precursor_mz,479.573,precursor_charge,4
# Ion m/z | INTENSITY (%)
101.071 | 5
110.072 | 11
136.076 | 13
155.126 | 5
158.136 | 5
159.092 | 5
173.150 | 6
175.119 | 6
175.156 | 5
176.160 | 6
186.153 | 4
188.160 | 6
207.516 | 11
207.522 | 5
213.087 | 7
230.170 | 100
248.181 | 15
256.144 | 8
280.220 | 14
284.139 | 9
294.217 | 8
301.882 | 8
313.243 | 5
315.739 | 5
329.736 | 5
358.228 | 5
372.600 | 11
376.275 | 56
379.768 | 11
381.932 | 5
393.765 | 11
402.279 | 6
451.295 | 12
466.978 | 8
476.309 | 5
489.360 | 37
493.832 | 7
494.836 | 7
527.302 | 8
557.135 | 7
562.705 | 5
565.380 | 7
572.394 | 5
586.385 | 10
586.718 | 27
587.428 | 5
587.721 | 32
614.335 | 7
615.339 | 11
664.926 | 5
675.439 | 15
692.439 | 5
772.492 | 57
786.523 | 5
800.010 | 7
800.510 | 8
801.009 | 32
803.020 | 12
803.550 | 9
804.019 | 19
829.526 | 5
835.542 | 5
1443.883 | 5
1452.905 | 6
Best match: (+229.16)-K(+229.16)AQK(+229.16)PWLK(+229.16)
Assignment confidence: 99%
Competing matches: none in contention
Theoretical neutral mass: 1914.2590 Da
Intensity explained: 43%
Bond coverage: 7 of 7
Source protein: Protein kinase C and casein kinase II substrate protein 3 (Pacsin3, Q99JB8)
Location: 138-145
Neutral mass: 1914.263 Da
Fragment annotation:
Q immonium: 101.071
W immonium: 159.092
whole tag: 230.170
b1(2+): 294.217
b2(2+): 329.736
y1: 376.275
b4(3+): 381.932
b3(2+): 393.765
b6(3+): 476.309
y2: 489.360
y5(2+): 565.380
b4(2+): 572.394
b1: 587.428
y7(2+): 664.926
y3: 675.439
y4: 772.492
b3: 786.523

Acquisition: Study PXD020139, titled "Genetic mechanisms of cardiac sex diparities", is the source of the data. The sample was prepared from Mus musculus. Conditions of this sample: material: heart; mixed conditions: sexes and strains or genotypes in one TMT set; fraction: 3. Proteins were proteolysed with trypsin. The peptide ions were fragmented by HCD; the mass spectrometer was Q Exactive HF.